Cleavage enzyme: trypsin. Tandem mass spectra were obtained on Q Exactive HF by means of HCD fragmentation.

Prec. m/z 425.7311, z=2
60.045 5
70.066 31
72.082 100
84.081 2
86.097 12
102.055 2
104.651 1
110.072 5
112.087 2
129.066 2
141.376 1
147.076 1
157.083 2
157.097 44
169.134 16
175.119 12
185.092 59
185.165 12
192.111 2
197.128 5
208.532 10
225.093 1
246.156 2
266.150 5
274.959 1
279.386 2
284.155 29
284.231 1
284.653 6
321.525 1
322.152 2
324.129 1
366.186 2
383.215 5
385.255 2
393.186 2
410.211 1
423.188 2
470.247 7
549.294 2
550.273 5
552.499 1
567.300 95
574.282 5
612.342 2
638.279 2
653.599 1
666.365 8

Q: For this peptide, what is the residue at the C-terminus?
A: Residue: arginine (R).

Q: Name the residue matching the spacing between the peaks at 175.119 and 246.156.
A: The step is 71.037; alanine (A) has residue mass 71.037 and matches it.

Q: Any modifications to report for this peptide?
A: None.

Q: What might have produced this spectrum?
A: SPVPSHAR (near certain)

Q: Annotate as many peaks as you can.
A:
175.119: y1
246.156: y2
383.215: y3
470.247: y4
567.300: y5
666.365: y6
185.092: b2
366.186: y3-NH3
549.294: y5-H2O
550.273: y5-NH3
266.150: b3-H2O
60.045: a1
157.097: a2
169.134: int(PV-CO)
197.128: int(PV)
322.152: int(PSH)
393.186: int(PSHA)
70.066: imm. P
72.082: imm. V
110.072: imm. H
112.087: imm. R-NH3